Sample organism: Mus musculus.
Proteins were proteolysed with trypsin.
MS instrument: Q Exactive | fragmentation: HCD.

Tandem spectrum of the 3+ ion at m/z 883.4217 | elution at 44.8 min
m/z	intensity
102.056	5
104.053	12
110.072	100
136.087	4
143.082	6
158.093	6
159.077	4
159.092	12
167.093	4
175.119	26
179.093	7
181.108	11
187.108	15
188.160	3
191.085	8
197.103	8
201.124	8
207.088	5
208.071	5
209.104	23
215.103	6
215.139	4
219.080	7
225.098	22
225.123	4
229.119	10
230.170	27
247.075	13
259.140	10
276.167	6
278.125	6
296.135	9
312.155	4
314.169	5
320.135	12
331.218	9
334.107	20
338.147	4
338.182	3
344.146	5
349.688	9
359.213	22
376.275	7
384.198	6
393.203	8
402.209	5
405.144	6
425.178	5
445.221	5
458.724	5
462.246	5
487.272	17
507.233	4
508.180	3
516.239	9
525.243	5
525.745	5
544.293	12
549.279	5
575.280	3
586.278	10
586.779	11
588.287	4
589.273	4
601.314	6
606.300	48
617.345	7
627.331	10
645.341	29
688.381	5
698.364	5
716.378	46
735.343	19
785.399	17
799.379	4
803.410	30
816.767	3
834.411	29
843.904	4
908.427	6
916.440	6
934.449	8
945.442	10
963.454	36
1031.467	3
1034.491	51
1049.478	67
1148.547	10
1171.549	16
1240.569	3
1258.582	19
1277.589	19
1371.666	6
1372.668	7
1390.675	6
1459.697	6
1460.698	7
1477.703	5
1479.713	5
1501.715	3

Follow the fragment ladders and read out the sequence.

Neutral mass 2647.243 Da (precursor m/z 883.4217, 3+).

y series, C-terminal residue first, counted from water plus a proton (19.018):
y1 175.119: +156.101 = R
y2 276.167: +101.048 = T
y3 462.246: +186.079 = W
y4 549.279: +87.033 = S
y5 606.300: +57.021 = G
y6 735.343: +129.043 = E
y7 834.411: +99.068 = V
y8 963.454: +129.043 = E
y9 1034.491: +71.037 = A
y10 1171.549: +137.058 = H
y11 1258.582: +87.033 = S
y12 1371.666: +113.084 = L/I
Intact peptide (MH+) less the final y ion: 1276.58 = an unresolved gap

We read the b series from the N-terminus, starting from a proton (1.007):
b1 359.213: +358.206 = E with the terminal +229.16
b2 487.272: +128.059 = Q
b3 544.293: +57.021 = G
b4 645.341: +101.048 = T
b5 716.378: +71.037 = A
b6 803.410: +87.032 = S
b7 934.449: +131.039 = M
b8 1049.478: +115.029 = D
b9 1148.547: +99.069 = V
b10 1277.589: +129.042 = E
b11 1390.675: +113.086 = L/I
b12 1477.703: +87.028 = S

The spectrum is assigned to (tmt)-EQGTASMDVELSHAEVEGSWTR, calculated mass 2647.239 Da. The mass differences alone cannot distinguish L from I.

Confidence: confident, 99%
Fragment matches: {"102.056": "imm E", "104.053": "imm M", "110.072": "imm H", "158.093": "y1-NH3", "159.077": "int(GT)", "159.092": "imm W", "175.119": "y1", "181.108": "int(HA-CO)", "187.108": "int(DV-CO)", "191.085": "int(SM-CO)", "197.103": "int(SH-CO)", "201.124": "int(LS)", "207.088": "int(SH-H2O)", "209.104": "int(HA)", "215.103": "int(DV)", "219.080": "int(SM)", "225.098": "int(SH)", "229.119": "int(VE)", "230.170": "whole tag", "247.075": "int(MD)", "259.140": "y2-NH3", "276.167": "y2", "278.125": "int(SHA-H2O)", "296.135": "int(SHA)", "320.135": "int(HAE-H2O)", "331.218": "a1", "334.107": "int(SMD)", "338.147": "int(HAE)", "338.182": "int(LSH)", "344.146": "int(DVE)", "359.213": "b1", "405.144": "int(ASMD)", "425.178": "int(SHAE)", "445.221": "y3-NH3", "462.246": "y3", "487.272": "b2", "544.293": "b3", "549.279": "y4", "586.278": "y10++", "586.779": "y10++ iso1", "588.287": "y5-H2O", "589.273": "y5-NH3", "606.300": "y5", "617.345": "a4", "627.331": "b4-H2O", "645.341": "b4", "688.381": "a5", "698.364": "b5-H2O", "716.378": "b5", "735.343": "y6", "785.399": "b6-H2O", "799.379": "b13-NH3++", "803.410": "b6", "834.411": "y7", "916.440": "b7-H2O", "934.449": "b7", "945.442": "y8-H2O", "963.454": "y8", "1031.467": "b8-H2O", "1034.491": "y9", "1049.478": "b8", "1148.547": "b9", "1171.549": "y10", "1240.569": "y11-H2O", "1258.582": "y11", "1277.589": "b10", "1371.666": "y12", "1372.668": "b11-H2O", "1390.675": "b11", "1459.697": "b12-H2O", "1460.698": "b12-H2O iso1", "1477.703": "b12"}